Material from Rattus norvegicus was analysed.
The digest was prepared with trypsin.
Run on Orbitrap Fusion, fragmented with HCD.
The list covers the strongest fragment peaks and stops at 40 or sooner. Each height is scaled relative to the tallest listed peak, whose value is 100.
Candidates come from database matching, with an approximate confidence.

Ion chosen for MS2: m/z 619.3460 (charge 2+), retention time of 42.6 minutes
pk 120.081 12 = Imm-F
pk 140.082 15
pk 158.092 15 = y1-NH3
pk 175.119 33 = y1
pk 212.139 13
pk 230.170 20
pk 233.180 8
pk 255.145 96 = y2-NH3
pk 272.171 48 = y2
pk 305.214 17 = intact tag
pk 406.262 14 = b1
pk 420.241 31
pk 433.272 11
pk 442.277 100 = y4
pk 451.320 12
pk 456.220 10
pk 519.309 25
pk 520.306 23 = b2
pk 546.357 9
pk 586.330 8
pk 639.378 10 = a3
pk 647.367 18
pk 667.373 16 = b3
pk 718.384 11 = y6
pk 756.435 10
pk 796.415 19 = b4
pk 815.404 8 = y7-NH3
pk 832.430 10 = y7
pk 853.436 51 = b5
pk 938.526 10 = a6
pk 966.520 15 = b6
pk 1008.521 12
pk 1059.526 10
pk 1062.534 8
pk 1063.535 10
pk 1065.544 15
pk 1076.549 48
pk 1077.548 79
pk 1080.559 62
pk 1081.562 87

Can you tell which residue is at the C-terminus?
R, arginine.

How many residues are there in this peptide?
8 residues.

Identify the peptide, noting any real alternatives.
[TMTpro]-TNFEGLPR, probability 99%

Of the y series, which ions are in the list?
y1, y2, y4, y6 and y7.